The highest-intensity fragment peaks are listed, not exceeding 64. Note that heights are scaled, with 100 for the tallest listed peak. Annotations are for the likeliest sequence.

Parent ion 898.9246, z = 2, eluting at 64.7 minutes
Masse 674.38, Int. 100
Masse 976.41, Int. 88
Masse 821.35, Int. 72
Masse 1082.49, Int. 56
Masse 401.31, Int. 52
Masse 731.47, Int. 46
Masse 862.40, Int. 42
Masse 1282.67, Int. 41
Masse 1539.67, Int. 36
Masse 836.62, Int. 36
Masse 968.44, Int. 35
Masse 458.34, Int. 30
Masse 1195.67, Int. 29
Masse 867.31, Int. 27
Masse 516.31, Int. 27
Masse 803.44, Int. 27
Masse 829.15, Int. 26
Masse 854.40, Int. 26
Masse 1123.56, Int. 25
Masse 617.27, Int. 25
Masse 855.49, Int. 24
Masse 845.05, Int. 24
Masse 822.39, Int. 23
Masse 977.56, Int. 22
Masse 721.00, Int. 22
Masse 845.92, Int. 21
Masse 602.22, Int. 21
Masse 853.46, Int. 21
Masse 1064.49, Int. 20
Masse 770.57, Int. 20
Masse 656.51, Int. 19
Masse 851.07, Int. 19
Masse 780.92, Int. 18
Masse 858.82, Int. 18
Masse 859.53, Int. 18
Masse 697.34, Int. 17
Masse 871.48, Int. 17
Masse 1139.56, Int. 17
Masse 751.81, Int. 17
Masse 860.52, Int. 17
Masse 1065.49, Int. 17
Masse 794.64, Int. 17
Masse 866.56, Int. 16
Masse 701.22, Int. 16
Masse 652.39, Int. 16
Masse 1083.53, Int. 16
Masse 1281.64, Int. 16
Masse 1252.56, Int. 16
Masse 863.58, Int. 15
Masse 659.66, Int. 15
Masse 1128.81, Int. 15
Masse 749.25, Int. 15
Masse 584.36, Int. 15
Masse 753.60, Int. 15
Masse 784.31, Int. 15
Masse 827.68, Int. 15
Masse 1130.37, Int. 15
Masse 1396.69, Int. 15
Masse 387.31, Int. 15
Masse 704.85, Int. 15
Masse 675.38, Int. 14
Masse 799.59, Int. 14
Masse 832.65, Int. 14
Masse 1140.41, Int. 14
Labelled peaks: y3 = 401.31, y4 = 516.31, y5 = 617.27, y6 = 674.38, y7 = 821.35, y8 = 968.44, y9 = 1082.49, y10 = 1195.67, y11 = 1282.67, y13 = 1539.67, y13^2 = 770.57, b3 = 387.31, b5 = 602.22, b8 = 976.41, b9 = 1123.56, b11 = 1281.64, b12 = 1396.69, y7-18 = 803.44, y9-18 = 1064.49, b5-18 = 584.36, b6-18 = 697.34, y6 iso1 = 675.38, y7 iso1 = 822.39, b8 iso1 = 977.56, y9-18 iso1 = 1065.49, y9 iso1 = 1083.53
Putative peptide: (cam)-TVEQSLNFFGTDPER
Certainty: favoured
Precursor neutral mass: 1795.835 Da

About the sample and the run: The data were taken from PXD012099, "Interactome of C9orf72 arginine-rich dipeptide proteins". The sample is from Drosophila melanogaster. Recorded for this sample: material: brain (adult neurons); genotype: elavGS-driven polyGR (90-100 repeats) with GSTAP tag; treatment: bait: polyGR; extract: tandem affinity purification (GSTAP). Proteins were cut into peptides with trypsin. Instrument used: LTQ Orbitrap Velos. Fragmentation used: CID. Fragment masses are of low resolution, good to about 0.5 m/z.